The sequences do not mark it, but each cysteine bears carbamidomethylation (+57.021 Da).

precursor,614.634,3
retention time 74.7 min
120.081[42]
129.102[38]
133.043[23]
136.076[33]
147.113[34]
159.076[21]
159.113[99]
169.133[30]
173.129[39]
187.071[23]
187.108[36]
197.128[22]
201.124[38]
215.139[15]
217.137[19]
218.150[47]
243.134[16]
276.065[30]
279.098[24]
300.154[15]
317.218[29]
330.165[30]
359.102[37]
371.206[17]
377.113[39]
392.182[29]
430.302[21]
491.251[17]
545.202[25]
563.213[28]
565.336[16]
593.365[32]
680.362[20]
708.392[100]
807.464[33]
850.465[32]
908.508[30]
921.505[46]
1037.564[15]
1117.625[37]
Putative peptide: SVCDTIEETVDYLVAK 0.99
Modified residues: only the fixed ones; Monoisotopic mass: 1840.8764 Da; Share of listed intensity explained: 71%; Cleavages seen: 10 of 15; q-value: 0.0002; Neutral mass: 1840.880 Da; Specificity: one end was not made by the enzyme; Order not shown by the fragments: S1-V2, C3-T5, I6-E8
Explained peaks:
120.081[42] n/a
129.102[38] y1-H2O+
133.043[23] imm(C(cam))
136.076[33] imm(Y)
147.113[34] y1+
159.076[21] n/a
159.113[99] y3++
169.133[30] n/a
173.129[39] n/a
187.071[23] n/a
187.108[36] b2+
197.128[22] internal TI-H2O
201.124[38] y2-NH3+
215.139[15] internal TI
217.137[19] n/a
218.150[47] y2+
243.134[16] internal IE
276.065[30] internal CD
279.098[24] internal DY
300.154[15] n/a
317.218[29] y3+
330.165[30] internal DTI
359.102[37] internal CDT-H2O
371.206[17] n/a
377.113[39] internal CDT
392.182[29] internal DYL
430.302[21] y4+
491.251[17] internal VDYL
545.202[25] b5-H2O+
563.213[28] b5+
565.336[16] n/a
593.365[32] y5+
680.362[20] n/a
708.392[100] y6+
807.464[33] y7+
850.465[32] n/a
908.508[30] y8+
921.505[46] n/a
1037.564[15] n/a
1117.625[37] n/a

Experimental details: Proteolytic enzyme: trypsin. Instrument and fragmentation method: Orbitrap Exploris 480, HCD.